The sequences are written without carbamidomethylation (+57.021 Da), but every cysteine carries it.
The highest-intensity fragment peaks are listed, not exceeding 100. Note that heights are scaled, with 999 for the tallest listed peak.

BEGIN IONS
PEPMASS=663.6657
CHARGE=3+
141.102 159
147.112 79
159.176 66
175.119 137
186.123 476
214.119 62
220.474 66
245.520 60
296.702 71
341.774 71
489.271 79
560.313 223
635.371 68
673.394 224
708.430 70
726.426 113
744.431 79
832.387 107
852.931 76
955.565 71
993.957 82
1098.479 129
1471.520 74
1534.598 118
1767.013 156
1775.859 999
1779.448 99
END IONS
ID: NVATDRDYYFALANTVR, probability 0.99
Backbone bonds with an ion: 7 of 16; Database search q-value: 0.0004; Precursor neutral mass: 1987.975 Da; Stretches of unproven order: N1-V2, A3-Y9, N14-V16
Peaks accounted for: [(175.119, "y1"), (186.123, "a2"), (214.119, "b2"), (489.271, "y4"), (560.313, "y5"), (673.394, "y6"), (726.426, "y7-H2O"), (744.431, "y7"), (1098.479, "b9"), (1775.859, "y15")]

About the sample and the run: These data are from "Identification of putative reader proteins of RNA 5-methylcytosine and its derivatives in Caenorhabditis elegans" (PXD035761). Species sampled: Caenorhabditis elegans. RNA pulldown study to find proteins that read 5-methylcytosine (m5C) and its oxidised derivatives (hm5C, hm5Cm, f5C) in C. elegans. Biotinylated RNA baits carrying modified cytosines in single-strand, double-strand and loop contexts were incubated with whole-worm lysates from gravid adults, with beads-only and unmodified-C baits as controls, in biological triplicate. Experimental condition: material: whole worm lysate, RNA bait pulldown; time: gravid adult; medium: NGM plates with E. coli HB101. Protein cleavage by trypsin. Recorded on Q Exactive. Note that fragments of known charge are reported as if singly charged.